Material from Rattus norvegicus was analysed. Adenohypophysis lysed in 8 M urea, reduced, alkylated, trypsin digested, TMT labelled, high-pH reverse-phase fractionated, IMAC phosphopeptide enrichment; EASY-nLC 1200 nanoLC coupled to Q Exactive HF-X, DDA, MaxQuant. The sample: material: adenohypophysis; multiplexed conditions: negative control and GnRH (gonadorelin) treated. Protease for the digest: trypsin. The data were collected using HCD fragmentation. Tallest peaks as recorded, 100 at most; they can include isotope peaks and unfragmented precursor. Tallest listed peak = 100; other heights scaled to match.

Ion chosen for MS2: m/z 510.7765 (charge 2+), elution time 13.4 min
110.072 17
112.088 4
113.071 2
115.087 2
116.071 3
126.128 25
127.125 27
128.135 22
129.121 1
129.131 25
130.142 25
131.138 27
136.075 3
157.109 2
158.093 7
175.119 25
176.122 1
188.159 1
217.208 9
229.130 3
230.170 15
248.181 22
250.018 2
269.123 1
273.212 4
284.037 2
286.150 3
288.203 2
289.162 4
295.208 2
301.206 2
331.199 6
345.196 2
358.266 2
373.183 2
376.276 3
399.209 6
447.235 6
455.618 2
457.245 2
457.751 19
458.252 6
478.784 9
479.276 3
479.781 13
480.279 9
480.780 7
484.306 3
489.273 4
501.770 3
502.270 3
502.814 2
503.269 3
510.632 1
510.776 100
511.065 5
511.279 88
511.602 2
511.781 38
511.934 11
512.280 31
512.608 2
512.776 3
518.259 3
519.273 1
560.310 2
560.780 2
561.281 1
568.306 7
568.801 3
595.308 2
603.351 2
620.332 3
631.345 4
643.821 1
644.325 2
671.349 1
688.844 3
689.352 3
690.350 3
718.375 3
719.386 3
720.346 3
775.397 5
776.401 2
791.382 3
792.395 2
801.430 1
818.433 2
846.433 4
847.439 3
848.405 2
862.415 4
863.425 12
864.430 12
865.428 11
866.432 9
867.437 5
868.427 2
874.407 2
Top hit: [+229.1629]-AC[+57.0215]GLSGAR
Confidence in the match: 99%
Modifications: a TMT 6/10/11-plex tag on the N-terminus and carbamidomethylation on C2
Calculated mass: 1019.5385 Da
Error: -0.1 ppm
Matched intensity: 62%
Backbone bonds with an ion: 7 of 7
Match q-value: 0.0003
Protein: Calcineurin-binding protein cabin-1 (Cabin1, O88480)
Location: 1678-1685
Neutral mass: 1019.538 Da
Order taken from the database: none
Fragment ions:
510.776  p²⁺
511.279  p²⁺ iso1
511.781  p²⁺ iso2
512.280  p²⁺ iso3
127.125  reporter
131.138  reporter
129.131  reporter
130.142  reporter
175.119  y1
126.128  reporter
128.135  reporter
230.170  intact tag
158.093  y1-NH3
775.397  b6
112.088  immonium R-NH3
631.345  b4
273.212  a1
846.433  b7
502.270  p-H2O²⁺ iso1
501.770  p-H2O²⁺
720.346  y7
718.375  b5
847.439  b7 iso1
229.130  y2-NH3
286.150  y3-NH3
518.259  b3
301.206  b1
560.310  y6
776.401  b6 iso1
373.183  y4-NH3
603.351  a4
157.109  y1-H2O
176.122  y1 iso1